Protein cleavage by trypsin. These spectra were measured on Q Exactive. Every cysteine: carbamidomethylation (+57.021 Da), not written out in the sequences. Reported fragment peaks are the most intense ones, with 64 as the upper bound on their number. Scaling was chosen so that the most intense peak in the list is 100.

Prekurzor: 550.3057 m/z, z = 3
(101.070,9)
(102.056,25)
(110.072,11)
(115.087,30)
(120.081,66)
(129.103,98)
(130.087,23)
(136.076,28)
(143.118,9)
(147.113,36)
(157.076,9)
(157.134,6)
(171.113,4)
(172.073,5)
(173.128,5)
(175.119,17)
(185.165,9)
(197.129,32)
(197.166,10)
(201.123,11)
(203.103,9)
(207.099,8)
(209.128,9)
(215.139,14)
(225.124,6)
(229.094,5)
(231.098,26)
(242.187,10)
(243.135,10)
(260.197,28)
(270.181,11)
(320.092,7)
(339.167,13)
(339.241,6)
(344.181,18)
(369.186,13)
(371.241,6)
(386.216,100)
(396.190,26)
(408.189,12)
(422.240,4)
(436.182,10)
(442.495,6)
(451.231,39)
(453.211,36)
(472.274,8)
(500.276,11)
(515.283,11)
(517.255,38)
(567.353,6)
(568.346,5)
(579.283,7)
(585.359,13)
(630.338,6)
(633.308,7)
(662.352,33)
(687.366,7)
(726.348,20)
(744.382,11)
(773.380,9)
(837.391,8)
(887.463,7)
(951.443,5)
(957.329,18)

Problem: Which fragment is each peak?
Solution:
- y1, 147.11
- y2, 260.20
- y5, 579.28
- y6, 726.35
- y8, 951.44
- b2, 242.19
- b4, 472.27
- b5, 585.36
- y1-H2O, 129.10
- y1-NH3, 130.09
- y5-CH4SO, 515.28
- y6-CH4SO, 662.35
- y7-NH3, 837.39
- y8-CH4SO, 887.46
- b5-H2O, 567.35
- int. GM[Oxidation]D, 320.09
- int. TEL, 344.18
- immonium Q, 101.07
- immonium E, 102.06
- immonium F, 120.08

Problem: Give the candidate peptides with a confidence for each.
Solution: IKTELLPQFGM[Oxidation]DLK
Confidence: 0.99

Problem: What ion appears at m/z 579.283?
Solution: That's y5 at m/z 579.283, in other words the last 5 residues (GMDLK), charge 1+.